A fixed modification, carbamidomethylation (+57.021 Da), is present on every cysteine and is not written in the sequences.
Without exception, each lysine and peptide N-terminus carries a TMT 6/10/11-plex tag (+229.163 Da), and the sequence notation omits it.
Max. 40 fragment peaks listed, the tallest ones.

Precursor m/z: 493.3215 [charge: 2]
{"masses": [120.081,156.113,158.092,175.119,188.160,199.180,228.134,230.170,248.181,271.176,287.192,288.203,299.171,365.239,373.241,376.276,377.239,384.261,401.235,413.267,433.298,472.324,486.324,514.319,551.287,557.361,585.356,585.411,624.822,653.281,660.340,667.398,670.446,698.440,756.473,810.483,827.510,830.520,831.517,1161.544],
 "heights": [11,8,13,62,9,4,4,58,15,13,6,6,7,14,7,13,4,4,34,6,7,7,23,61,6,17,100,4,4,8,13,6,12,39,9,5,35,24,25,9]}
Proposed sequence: GNLALLR (50%) / GNLAIIR (50%)
Mass alone cannot separate the I and L versions.
Measured neutral mass: 984.628 Da
Peaks accounted for, assuming the first: 158.092 [y1-NH3] | 175.119 [y1] | 228.134 [NL internal] | 230.170 [cleaved tag] | 271.176 [y2-NH3] | 287.192 [b1] | 288.203 [y2] | 299.171 [NLA internal] | 373.241 [a2] | 384.261 [y3-NH3] | 401.235 [b2] | 472.324 [y4] | 486.324 [a3] | 514.319 [b3] | 557.361 [a4] | 585.356 [b4] | 585.411 [y5] | 670.446 [a5] | 698.440 [b5]

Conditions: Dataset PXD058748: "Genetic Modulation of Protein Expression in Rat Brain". Derived from Rattus norvegicus. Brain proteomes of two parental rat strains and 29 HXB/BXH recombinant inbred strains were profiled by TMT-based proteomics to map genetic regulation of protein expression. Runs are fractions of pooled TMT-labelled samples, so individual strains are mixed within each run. Conditions of this sample: material: whole brain. Proteins were cut into peptides with trypsin. The measurements used Orbitrap Fusion as the mass spectrometer and HCD for fragmentation.